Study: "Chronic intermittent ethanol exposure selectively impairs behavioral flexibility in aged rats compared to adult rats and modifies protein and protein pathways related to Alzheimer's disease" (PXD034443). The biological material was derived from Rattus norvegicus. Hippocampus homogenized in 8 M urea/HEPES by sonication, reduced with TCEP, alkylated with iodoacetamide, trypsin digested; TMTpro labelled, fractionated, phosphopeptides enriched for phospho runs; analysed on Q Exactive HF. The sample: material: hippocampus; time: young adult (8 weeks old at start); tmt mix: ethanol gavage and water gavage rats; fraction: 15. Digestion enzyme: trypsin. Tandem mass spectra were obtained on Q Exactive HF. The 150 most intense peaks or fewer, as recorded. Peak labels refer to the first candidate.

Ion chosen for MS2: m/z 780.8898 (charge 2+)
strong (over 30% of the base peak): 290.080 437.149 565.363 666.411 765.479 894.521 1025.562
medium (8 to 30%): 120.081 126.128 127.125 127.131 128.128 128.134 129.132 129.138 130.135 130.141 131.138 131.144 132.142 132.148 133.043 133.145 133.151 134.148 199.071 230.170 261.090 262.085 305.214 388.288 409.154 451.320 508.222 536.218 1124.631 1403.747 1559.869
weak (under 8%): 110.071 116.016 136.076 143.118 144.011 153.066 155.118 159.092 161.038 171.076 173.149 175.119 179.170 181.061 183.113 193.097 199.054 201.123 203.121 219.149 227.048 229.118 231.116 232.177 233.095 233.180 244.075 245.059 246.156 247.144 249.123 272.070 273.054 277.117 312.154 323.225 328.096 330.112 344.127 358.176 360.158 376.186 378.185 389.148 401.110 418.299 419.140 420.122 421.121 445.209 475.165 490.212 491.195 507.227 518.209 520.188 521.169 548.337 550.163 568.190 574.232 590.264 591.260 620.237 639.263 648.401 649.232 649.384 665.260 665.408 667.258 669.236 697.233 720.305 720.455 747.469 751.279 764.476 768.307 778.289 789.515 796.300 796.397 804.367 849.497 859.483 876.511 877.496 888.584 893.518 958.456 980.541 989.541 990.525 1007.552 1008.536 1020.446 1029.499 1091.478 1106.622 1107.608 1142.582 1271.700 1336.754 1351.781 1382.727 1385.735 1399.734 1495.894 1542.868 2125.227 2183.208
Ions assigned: {"120.081": "immonium F", "126.128": "reporter", "127.125": "reporter", "127.131": "reporter", "128.128": "reporter", "128.134": "reporter", "129.132": "reporter", "129.138": "reporter", "130.135": "reporter", "130.141": "reporter", "131.138": "reporter", "131.144": "reporter", "132.142": "reporter", "132.148": "reporter", "133.043": "immonium C(cam)", "133.145": "reporter", "133.151": "reporter", "134.148": "reporter", "183.113": "VT-H2O internal", "201.123": "VT internal", "203.121": "VM-CO internal", "219.149": "FV-CO internal", "229.118": "EV internal", "231.116": "VM internal", "233.095": "ME-CO internal", "247.144": "FV internal", "249.123": "EF-CO internal", "261.090": "ME internal", "262.085": "a(2)", "272.070": "b(2)-H2O", "277.117": "EF internal", "290.080": "b(2)", "305.214": "whole tag", "358.176": "EFV-H2O internal", "360.158": "VME internal", "376.186": "EFV internal", "378.185": "FVM internal", "409.154": "a(3)", "419.140": "b(3)-H2O", "437.149": "b(3)", "451.320": "y(1)", "507.227": "EFVM internal", "508.222": "a(4)", "518.209": "b(4)-H2O", "536.218": "b(4)", "548.337": "y(2)-NH3", "565.363": "y(2)", "639.263": "a(5)", "648.401": "y(3)-H2O", "649.384": "y(3)-NH3", "666.411": "y(3)", "667.258": "b(5)", "747.469": "y(4)-H2O", "765.479": "y(4)", "768.307": "a(6)", "778.289": "b(6)-H2O", "796.300": "b(6)", "876.511": "y(5)-H2O", "877.496": "y(5)-NH3", "894.521": "y(5)", "1007.552": "y(6)-H2O", "1008.536": "y(6)-NH3", "1025.562": "y(6)", "1106.622": "y(7)-H2O", "1107.608": "y(7)-NH3", "1124.631": "y(7)", "1271.700": "y(8)", "1382.727": "y(9)-H2O"}
Plausible peptides:
1) C(+57.02)EFVMEVTNK(+304.21) [0.99]
Monoisotopic mass: 1559.7648 Da; Precursor error: +0.1 ppm; Intensity explained: 86%; Taxon: Rattus norvegicus; Neutral mass: 1559.765 Da; Residues the ladder does not order: C1-E2